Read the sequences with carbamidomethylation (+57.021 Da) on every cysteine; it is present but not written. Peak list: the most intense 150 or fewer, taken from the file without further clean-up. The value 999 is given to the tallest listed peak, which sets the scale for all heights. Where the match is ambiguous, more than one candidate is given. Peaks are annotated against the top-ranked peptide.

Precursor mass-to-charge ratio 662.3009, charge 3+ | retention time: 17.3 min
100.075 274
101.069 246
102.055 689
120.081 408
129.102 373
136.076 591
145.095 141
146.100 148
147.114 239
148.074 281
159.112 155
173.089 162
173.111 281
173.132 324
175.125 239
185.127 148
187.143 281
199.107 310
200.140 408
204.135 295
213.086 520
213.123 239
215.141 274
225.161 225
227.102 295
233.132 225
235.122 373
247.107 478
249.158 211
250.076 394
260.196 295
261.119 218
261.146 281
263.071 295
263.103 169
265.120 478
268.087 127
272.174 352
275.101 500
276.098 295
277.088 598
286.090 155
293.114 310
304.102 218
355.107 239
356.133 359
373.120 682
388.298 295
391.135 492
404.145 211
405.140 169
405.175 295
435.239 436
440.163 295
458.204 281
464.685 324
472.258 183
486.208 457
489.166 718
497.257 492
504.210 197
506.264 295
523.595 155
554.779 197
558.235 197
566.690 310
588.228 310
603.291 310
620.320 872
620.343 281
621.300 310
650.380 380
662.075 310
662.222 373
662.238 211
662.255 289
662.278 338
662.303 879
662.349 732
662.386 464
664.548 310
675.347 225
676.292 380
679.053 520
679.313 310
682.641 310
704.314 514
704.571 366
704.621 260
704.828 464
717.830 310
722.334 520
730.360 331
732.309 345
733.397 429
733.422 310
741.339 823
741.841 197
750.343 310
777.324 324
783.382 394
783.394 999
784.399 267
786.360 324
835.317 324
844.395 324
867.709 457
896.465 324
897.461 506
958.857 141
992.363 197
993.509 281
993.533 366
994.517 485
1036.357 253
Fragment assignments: 272.174 y2 | 435.239 y3 | 506.264 y4 | 620.320 y5 | 733.397 y6 | 896.465 y7 | 993.509 y8 | 497.257 y8++ | 554.779 y9++ | 741.339 y12++ | 304.102 b2 | 391.135 b3 | 504.210 b4 | 992.363 b8 | 603.291 y5-NH3 | 286.090 b2-H2O | 373.120 b3-H2O | 486.208 b4-H2O | 276.098 a2 | 458.204 internal-CSIP | 489.166 internal-PEM[Oxidation]D | 102.055 E immonium | 136.076 Y immonium | 741.841 y12++ M+1
Candidates:
- E[Methyl]CSIPEM[Oxidation]DPYLNAYPR 90%
Chemical formula: C86H129N21O29S2; Monoisotopic mass: 1983.8706 Da; Mass error: +5.1 ppm; Matched intensity: 25%; Observed mass: 1983.881 Da; Stretches of unproven order: E1-C2, P5-M7, P15-R16

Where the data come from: Cleaved with trypsin. The experiment used HCD for fragmentation.